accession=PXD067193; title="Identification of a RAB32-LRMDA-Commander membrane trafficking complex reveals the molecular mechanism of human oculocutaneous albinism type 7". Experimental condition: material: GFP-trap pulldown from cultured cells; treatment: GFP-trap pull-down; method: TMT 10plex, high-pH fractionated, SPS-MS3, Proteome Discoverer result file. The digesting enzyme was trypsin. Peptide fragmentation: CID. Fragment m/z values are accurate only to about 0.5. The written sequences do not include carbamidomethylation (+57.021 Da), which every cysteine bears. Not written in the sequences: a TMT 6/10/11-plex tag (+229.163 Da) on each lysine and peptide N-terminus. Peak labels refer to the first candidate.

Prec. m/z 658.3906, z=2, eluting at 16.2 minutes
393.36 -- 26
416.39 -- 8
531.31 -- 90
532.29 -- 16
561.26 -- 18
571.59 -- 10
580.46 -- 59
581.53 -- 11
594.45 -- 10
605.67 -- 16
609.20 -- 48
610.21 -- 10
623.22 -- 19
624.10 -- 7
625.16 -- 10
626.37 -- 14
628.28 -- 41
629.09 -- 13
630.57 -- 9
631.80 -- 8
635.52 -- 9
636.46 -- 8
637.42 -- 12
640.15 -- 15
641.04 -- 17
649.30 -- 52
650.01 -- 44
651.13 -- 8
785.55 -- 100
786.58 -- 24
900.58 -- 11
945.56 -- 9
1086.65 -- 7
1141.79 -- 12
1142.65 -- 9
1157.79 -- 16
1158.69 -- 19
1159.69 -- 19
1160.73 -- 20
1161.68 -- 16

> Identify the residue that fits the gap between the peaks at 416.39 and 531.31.
Peak-to-peak difference 114.92; matches aspartate (D), residue mass 115.03.

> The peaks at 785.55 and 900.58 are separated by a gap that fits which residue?
Taking the difference yields 115.03, in agreement with aspartate (D), residue mass 115.03.

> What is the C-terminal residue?
Arginine, i.e. R.

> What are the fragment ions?
mz,ion
785.55,y5
393.36,y5^2
900.58,y6
416.39,b2
531.31,b3
945.56,b5
1141.79,b7
571.59,b7^2
649.30,parent-H2O^2
532.29,b3 M+1
786.58,y5 M+1
1142.65,b7 M+1

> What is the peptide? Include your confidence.
GEDGKPVR
Probability correct: 0.90

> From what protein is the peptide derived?
Inverted formin-2 (INF2, Q27J81), residues 954 to 961.

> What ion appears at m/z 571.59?
m/z: 571.59 | Ion: b7^2 | Description: the first 7 residues (GEDGKPV), charge 2+